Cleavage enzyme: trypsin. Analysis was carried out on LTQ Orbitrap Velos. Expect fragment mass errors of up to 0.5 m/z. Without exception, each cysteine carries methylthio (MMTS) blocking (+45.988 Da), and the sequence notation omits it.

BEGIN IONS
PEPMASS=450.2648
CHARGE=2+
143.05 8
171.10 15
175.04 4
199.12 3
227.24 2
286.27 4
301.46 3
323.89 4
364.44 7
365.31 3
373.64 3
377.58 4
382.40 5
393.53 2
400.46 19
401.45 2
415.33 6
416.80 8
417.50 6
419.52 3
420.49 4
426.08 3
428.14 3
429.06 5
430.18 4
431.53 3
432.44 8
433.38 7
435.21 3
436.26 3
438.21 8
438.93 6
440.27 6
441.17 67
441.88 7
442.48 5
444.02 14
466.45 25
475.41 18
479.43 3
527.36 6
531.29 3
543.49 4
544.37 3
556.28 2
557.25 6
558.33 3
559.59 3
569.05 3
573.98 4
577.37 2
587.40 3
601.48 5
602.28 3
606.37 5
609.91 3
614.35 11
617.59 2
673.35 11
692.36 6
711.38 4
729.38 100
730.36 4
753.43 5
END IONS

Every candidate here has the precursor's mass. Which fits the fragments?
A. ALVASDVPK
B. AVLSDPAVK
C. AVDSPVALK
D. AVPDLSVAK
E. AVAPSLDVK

C = AVDSPVALK. Count the b and y ions that match: 3 for A, 4 for B, 10 for C, 4 for D and 5 for E.

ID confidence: 0.99
Fragment assignments:
y5 527.36
y6 614.35
y7 729.38
b2 171.10
b8 753.43
y7-H2O 711.38
a2 143.05
precursor-H2O++ 441.17
y7 M+1 730.36